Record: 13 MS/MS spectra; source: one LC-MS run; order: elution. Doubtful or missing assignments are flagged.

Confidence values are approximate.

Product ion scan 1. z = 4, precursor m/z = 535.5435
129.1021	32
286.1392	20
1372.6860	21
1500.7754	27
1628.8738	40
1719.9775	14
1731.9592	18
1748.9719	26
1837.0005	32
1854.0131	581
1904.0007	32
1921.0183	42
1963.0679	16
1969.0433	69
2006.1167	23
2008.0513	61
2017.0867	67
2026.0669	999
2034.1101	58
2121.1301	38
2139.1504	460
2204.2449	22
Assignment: IGDPKKKYTRYEKIGQGAS (probable)
Theoretical neutral mass: 2138.1484 Da
Intensity explained: 92%
Assignments: 1372.6860 -> y12; 1500.7754 -> y13; 1628.8738 -> y14; 1854.0131 -> y16; 1969.0433 -> y17; 2026.0669 -> y18; 286.1392 -> b3; 1963.0679 -> b17; 2034.1101 -> b18; 1837.0005 -> y16-NH3; 2008.0513 -> y18-H2O; 2017.0867 -> b18-NH3; 2006.1167 -> a18; 2139.1504 -> p

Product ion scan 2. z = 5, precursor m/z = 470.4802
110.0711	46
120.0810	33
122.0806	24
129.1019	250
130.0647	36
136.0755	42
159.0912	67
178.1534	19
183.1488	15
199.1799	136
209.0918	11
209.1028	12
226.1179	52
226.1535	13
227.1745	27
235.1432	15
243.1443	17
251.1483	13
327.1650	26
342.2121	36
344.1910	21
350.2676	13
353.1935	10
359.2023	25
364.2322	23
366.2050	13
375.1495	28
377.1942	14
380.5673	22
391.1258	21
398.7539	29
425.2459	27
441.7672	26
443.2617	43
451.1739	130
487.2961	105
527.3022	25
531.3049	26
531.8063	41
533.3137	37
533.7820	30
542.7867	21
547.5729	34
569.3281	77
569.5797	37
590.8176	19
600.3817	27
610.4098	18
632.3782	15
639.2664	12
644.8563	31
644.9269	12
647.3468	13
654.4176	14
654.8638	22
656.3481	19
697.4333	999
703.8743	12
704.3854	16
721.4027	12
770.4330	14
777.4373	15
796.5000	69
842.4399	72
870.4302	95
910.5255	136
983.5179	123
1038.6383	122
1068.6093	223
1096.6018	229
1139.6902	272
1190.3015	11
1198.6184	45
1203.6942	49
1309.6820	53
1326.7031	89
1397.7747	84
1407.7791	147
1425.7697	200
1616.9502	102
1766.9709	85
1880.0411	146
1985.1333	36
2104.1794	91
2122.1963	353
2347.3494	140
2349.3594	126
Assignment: LIHAVRGYWLTNKVPIKRPS (confident)
Theoretical neutral mass: 2347.3641 Da
Intensity explained: 53%
Assignments: 359.2023 -> y3; 487.2961 -> y4; 600.3817 -> y5; 697.4333 -> y6; 796.5000 -> y7; 398.7539 -> y7^2; 1038.6383 -> y9; 1139.6902 -> y10; 380.5673 -> y10^3; 1985.1333 -> y17; 2122.1963 -> y18; 425.2459 -> y18^5; 227.1745 -> b2; 364.2322 -> b3; 910.5255 -> b8; 1096.6018 -> b9; 366.2050 -> b9^3; 2104.1794 -> y18-H2O; 199.1799 -> a2; 1068.6093 -> a9; 209.1028 -> internal HA; 243.1443 -> internal NK; 251.1483 -> internal IH; 342.2121 -> internal NKV; 344.1910 -> internal TNK; 377.1942 -> internal RGY; 443.2617 -> internal TNKV; 110.0711 -> immonium H; 136.0755 -> immonium Y; 159.0912 -> immonium W

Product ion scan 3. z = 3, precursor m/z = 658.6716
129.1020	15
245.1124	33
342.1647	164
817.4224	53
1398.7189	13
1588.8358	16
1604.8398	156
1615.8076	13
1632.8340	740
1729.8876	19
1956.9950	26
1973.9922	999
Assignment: GYQRFLLYNRSPHPPE (possible)
Assignments: 245.1124 -> y2; 342.1647 -> y3; 1398.7189 -> b11; 1632.8340 -> b13; 1729.8876 -> b14; 1615.8076 -> b13-NH3; 1604.8398 -> a13; 1973.9922 -> p

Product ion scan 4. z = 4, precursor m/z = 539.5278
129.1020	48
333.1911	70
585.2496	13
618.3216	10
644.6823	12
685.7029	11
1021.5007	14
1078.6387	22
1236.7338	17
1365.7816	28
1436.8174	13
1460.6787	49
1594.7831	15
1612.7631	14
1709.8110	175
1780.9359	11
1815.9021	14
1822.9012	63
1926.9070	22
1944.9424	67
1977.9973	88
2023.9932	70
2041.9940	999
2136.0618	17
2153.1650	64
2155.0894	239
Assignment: LPENLKHLKDSM(ox)DGLDWK (probable)
Theoretical neutral mass: 2154.0779 Da
Intensity explained: 81%
Assignments: 333.1911 -> y2; 618.3216 -> y5; 1460.6787 -> y12; 1815.9021 -> y15; 1944.9424 -> y16; 2041.9940 -> y17; 1021.5007 -> y17^2; 1594.7831 -> b14; 1822.9012 -> b16; 129.1020 -> y1-H2O; 1977.9973 -> y17-CH4SO; 2023.9932 -> y17-H2O; 2155.0894 -> p

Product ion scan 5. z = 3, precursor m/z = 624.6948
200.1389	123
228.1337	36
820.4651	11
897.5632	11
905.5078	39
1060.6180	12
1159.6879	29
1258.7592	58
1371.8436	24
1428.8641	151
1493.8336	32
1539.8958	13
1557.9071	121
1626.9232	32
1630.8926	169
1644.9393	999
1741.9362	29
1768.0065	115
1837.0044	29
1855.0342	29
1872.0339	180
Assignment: NISEGLVVYPKVIERR (confident)
Theoretical neutral mass: 1871.0629 Da
Intensity explained: 72%
Assignments: 897.5632 -> y7; 1060.6180 -> y8; 1159.6879 -> y9; 1258.7592 -> y10; 1371.8436 -> y11; 1428.8641 -> y12; 1557.9071 -> y13; 1644.9393 -> y14; 228.1337 -> b2; 1539.8958 -> y13-H2O; 1626.9232 -> y14-H2O; 200.1389 -> a2
Another precursor seems to contribute: LQHGTILGFPKAKIYEG (3+, m/z 624.68): 820.4651 -> b8; 905.5078 -> y8; 1493.8336 -> y14; 1630.8926 -> y15

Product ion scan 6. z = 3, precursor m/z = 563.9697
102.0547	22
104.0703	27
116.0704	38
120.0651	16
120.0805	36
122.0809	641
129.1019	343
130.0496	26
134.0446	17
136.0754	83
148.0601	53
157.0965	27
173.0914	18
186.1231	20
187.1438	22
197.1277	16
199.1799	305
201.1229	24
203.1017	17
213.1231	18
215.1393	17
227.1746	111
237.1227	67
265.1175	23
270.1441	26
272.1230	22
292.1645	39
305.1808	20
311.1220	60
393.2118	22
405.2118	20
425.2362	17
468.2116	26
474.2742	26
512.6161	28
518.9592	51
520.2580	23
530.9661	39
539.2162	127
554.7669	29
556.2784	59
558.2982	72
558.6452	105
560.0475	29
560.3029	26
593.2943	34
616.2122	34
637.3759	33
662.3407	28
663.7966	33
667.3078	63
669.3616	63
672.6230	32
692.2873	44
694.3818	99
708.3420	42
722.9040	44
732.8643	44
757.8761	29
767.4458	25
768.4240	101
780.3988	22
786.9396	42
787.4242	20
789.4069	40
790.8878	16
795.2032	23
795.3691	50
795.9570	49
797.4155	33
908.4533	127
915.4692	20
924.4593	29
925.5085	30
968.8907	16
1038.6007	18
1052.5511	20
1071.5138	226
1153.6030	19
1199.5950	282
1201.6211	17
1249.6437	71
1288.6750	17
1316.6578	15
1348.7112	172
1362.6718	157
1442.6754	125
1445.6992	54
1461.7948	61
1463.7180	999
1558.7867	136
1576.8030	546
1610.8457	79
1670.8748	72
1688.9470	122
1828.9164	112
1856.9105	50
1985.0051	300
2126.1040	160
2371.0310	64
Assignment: ILTYKYLQKPMYE (confident)
Theoretical neutral mass: 1688.8848 Da
Intensity explained: 43%
Assignments: 148.0601 -> y1; 311.1220 -> y2; 539.2162 -> y4; 667.3078 -> y5; 795.3691 -> y6; 908.4533 -> y7; 1071.5138 -> y8; 1362.6718 -> y10; 1463.7180 -> y11; 1576.8030 -> y12; 227.1746 -> b2; 130.0496 -> y1-H2O; 1445.6992 -> y11-H2O; 1558.7867 -> y12-H2O; 780.3988 -> y12-NH3^2; 199.1799 -> a2; 187.1438 -> internal LT-CO; 197.1277 -> internal LT-H2O; 215.1393 -> internal LT; 237.1227 -> internal TY-CO; 265.1175 -> internal TY; 292.1645 -> internal YK; 393.2118 -> internal TYK; 405.2118 -> internal YLQ; 520.2580 -> internal KPMY; 556.2784 -> internal TYKY; 102.0547 -> immonium E; 136.0754 -> immonium Y

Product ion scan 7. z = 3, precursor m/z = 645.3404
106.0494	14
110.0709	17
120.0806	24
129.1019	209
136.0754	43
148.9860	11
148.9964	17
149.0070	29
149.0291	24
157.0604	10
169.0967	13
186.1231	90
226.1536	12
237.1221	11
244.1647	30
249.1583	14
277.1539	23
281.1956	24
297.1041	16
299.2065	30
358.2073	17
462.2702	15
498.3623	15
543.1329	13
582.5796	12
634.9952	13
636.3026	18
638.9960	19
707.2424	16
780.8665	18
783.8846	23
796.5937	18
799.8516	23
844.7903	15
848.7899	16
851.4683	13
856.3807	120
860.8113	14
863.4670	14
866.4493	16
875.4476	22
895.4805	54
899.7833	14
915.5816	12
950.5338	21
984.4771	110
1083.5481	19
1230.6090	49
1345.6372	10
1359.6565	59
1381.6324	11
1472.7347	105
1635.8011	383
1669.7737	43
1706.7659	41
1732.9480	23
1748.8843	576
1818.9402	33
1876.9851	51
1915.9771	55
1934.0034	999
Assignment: GKLYIEFVKGYYDNPK (confident)
Theoretical neutral mass: 1932.9985 Da
Intensity explained: 81%
Assignments: 244.1647 -> y2; 358.2073 -> y3; 237.1221 -> y4^2; 636.3026 -> y5; 856.3807 -> y7; 984.4771 -> y8; 1083.5481 -> y9; 1230.6090 -> y10; 1359.6565 -> y11; 1472.7347 -> y12; 1635.8011 -> y13; 1748.8843 -> y14; 1876.9851 -> y15; 186.1231 -> b2; 299.2065 -> b3; 462.2702 -> b4; 851.4683 -> b7; 950.5338 -> b8; 129.1019 -> y1-H2O; 226.1536 -> y2-H2O; 169.0967 -> b2-NH3; 281.1956 -> b3-H2O; 1934.0034 -> p; 249.1583 -> internal LY-CO; 277.1539 -> internal LY; 120.0806 -> immonium F; 136.0754 -> immonium Y

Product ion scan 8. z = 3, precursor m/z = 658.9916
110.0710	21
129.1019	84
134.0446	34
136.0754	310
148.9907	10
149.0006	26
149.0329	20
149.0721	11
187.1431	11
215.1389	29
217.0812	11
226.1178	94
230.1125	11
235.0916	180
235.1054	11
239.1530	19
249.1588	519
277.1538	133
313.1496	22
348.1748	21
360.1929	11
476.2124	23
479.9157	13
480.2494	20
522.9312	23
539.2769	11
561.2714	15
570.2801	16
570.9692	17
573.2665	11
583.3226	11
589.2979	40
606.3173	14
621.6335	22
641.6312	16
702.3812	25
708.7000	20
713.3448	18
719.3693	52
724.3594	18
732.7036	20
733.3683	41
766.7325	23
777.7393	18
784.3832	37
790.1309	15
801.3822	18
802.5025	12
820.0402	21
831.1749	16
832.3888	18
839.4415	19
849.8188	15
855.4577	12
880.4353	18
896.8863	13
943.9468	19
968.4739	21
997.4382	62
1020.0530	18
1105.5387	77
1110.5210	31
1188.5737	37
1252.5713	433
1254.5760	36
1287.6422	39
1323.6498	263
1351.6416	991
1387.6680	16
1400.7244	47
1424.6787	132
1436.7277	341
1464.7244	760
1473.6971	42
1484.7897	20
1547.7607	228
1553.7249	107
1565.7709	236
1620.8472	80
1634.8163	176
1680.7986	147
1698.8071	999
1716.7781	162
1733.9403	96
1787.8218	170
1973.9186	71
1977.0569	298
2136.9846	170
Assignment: YLPQSYLIHEHM(ox)VITD (confident)
Theoretical neutral mass: 1973.9557 Da
Intensity explained: 42%
Assignments: 134.0446 -> y1; 235.0916 -> y2; 348.1748 -> y3; 997.4382 -> y8; 1110.5210 -> y9; 1473.6971 -> y12; 801.3822 -> y13^2; 1698.8071 -> y14; 277.1538 -> b2; 589.2979 -> b5; 217.0812 -> y2-H2O; 1634.8163 -> y14-CH4SO; 1680.7986 -> y14-H2O; 1464.7244 -> b12-CH4SO; 249.1588 -> a2; 313.1496 -> internal PQS; 360.1929 -> internal M(ox)VI; 476.2124 -> internal PQSY; 702.3812 -> internal PQSYLI; 110.0710 -> immonium H; 136.0754 -> immonium Y
Another precursor seems to contribute: GVITQYSVAYEAVDGEDRGRHVVD (4+, m/z 659.58): 1254.5760 -> y11; 1424.6787 -> y13; 1553.7249 -> y14; 1716.7781 -> y15; 1787.8218 -> y16; 1973.9186 -> y18; 2136.9846 -> y19

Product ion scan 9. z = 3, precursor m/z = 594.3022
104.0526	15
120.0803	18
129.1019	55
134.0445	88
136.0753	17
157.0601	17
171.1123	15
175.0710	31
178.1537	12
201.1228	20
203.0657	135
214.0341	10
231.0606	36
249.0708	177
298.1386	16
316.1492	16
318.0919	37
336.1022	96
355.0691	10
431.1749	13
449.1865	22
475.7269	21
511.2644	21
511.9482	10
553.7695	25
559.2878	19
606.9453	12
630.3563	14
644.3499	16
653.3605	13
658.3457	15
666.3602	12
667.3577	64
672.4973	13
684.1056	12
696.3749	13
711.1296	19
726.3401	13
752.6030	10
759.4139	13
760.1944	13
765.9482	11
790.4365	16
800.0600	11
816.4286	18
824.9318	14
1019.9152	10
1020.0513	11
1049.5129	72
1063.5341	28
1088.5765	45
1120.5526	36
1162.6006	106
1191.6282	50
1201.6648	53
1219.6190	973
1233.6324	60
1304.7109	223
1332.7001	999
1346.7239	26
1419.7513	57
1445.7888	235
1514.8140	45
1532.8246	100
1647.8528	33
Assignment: MPNKHNVEVLGILSDD (confident)
Theoretical neutral mass: 1779.8825 Da
Intensity explained: 81%
Assignments: 134.0445 -> y1; 249.0708 -> y2; 336.1022 -> y3; 449.1865 -> y4; 475.7269 -> b8^2; 1049.5129 -> b9; 1162.6006 -> b10; 1219.6190 -> b11; 1332.7001 -> b12; 1445.7888 -> b13; 1532.8246 -> b14; 1647.8528 -> b15; 231.0606 -> y2-H2O; 318.0919 -> y3-H2O; 431.1749 -> y4-H2O; 658.3457 -> b12-NH3^2; 1514.8140 -> b14-H2O; 1191.6282 -> a11; 1304.7109 -> a12; 171.1123 -> internal LG; 175.0710 -> internal SD-CO; 201.1228 -> internal LS; 203.0657 -> internal SD; 298.1386 -> internal LSD-H2O; 316.1492 -> internal LSD; 104.0526 -> immonium M

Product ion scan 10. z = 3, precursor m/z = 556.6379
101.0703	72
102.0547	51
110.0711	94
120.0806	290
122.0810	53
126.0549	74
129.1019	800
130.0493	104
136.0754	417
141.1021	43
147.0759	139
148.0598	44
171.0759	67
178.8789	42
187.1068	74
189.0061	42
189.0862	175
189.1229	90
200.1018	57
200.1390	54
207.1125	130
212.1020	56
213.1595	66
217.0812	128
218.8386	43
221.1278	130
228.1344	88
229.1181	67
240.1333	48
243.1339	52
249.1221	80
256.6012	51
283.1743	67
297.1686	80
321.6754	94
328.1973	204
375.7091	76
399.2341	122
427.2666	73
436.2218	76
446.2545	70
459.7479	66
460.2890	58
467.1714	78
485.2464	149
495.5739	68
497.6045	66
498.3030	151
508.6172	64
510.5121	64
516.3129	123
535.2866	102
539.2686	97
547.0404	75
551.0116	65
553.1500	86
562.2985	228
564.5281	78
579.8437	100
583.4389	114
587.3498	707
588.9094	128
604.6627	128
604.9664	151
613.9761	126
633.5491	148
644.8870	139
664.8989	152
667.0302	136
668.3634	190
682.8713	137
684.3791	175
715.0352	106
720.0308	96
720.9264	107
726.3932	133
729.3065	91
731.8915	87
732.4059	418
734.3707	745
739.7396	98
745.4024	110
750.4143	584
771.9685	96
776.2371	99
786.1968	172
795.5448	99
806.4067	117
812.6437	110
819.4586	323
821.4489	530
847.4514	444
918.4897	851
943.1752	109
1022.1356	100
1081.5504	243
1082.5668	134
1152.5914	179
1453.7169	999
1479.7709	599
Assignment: FTDKELLAYAKAGAVA (probable)
Theoretical neutral mass: 1666.8930 Da
Intensity explained: 42%
Assignments: 189.1229 -> y2; 516.3129 -> y6; 587.3498 -> y7; 750.4143 -> y8; 375.7091 -> y8^2; 821.4489 -> y9; 249.1221 -> b2; 734.3707 -> b6; 847.4514 -> b7; 918.4897 -> b8; 459.7479 -> b8^2; 1081.5504 -> b9; 1152.5914 -> b10; 1479.7709 -> b14; 221.1278 -> a2; 819.4586 -> a7; 200.1018 -> internal AGA; 228.1344 -> internal GAV; 328.1973 -> internal AKAG; 102.0547 -> immonium E; 120.0806 -> immonium F; 136.0754 -> immonium Y

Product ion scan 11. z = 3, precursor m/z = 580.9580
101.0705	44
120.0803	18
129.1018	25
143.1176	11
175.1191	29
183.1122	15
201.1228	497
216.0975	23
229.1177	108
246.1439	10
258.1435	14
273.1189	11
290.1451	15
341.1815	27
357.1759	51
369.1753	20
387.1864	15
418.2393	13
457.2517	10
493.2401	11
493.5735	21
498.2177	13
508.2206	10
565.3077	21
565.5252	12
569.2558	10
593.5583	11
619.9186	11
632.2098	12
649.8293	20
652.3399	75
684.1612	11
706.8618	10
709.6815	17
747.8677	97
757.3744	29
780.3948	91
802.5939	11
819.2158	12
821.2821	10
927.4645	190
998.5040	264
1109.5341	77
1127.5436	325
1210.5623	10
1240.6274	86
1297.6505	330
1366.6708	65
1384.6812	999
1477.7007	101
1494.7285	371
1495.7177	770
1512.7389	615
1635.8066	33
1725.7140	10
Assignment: DIQSGLEAFQSFKDR (confident)
Theoretical neutral mass: 1739.8479 Da
Intensity explained: 91%
Assignments: 175.1191 -> y1; 290.1451 -> y2; 418.2393 -> y3; 565.3077 -> y4; 652.3399 -> y5; 780.3948 -> y6; 927.4645 -> y7; 998.5040 -> y8; 1127.5436 -> y9; 1240.6274 -> y10; 1297.6505 -> y11; 1384.6812 -> y12; 1512.7389 -> y13; 229.1177 -> b2; 357.1759 -> b3; 273.1189 -> y2-NH3; 1109.5341 -> y9-H2O; 1366.6708 -> y12-H2O; 1494.7285 -> y13-H2O; 1495.7177 -> y13-NH3; 747.8677 -> y13-H2O^2; 201.1228 -> a2; 216.0975 -> internal QS; 258.1435 -> internal SGL; 387.1864 -> internal SGLE; 101.0705 -> immonium Q; 120.0803 -> immonium F

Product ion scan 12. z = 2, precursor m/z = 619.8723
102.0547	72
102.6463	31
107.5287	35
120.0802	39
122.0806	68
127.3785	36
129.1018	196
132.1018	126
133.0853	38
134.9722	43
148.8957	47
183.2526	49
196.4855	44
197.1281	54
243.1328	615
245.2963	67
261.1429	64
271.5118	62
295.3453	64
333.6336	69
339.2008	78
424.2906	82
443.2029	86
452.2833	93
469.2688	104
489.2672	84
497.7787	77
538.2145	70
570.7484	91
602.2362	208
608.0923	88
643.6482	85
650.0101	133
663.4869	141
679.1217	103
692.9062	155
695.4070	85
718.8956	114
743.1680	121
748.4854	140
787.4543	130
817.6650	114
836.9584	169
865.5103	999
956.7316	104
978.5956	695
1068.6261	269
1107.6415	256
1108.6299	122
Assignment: LGPALKDAVLEL (confident)
Theoretical neutral mass: 1237.7282 Da
Intensity explained: 54%
Assignments: 132.1018 -> y1; 261.1429 -> y2; 787.4543 -> y7; 1068.6261 -> y10; 339.2008 -> b4; 452.2833 -> b5; 695.4070 -> b7; 865.5103 -> b9; 978.5956 -> b10; 1107.6415 -> b11; 243.1328 -> y2-H2O; 1108.6299 -> y11-NH3; 424.2906 -> a5; 102.0547 -> immonium E

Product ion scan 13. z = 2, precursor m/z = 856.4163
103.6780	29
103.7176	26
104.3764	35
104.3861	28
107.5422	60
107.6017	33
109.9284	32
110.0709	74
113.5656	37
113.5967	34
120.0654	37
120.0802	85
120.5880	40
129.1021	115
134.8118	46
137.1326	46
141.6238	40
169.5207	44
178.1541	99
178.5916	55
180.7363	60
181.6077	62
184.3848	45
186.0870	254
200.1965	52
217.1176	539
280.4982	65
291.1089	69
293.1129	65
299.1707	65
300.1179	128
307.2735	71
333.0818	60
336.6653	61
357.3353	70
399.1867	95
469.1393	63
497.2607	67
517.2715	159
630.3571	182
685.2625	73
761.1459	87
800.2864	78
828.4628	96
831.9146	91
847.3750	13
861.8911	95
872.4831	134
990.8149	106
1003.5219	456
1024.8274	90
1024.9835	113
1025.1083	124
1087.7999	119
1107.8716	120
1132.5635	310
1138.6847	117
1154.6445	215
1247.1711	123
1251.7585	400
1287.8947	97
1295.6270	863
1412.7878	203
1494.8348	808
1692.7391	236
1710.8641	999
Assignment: ETSVYEMEILAVDRG (probable)
Theoretical neutral mass: 1710.8135 Da
Intensity explained: 25%
Assignments: 517.2715 -> y5; 630.3571 -> y6; 872.4831 -> y8; 1003.5219 -> y9; 1132.5635 -> y10; 1295.6270 -> y11; 300.1179 -> b3-H2O; 399.1867 -> b4-H2O

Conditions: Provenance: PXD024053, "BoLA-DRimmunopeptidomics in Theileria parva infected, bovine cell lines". The sample was taken from Bos taurus. Immunopeptidomics of Theileria parva-infected bovine lymphocyte cell lines with defined BoLA genotypes, to identify parasite peptides presented by BoLA-I and BoLA-DR as candidate T-cell antigens. These runs hold BoLA-DR (ILA-21) eluted peptides from individual cell lines, split into pooled odd and even HPLC fractions. Cell lysis, BoLA-I depletion then BoLA-DR immunoaffinity capture (ILA-21), acid elution, RP-HPLC fractionation with odd/even pooling; nanoLC-MS/MS on PepMap C18, HCD top20 on Orbitrap Fusion Lumos or Q Exactive HF-X. No digest: the peptides were measured without adding a protease.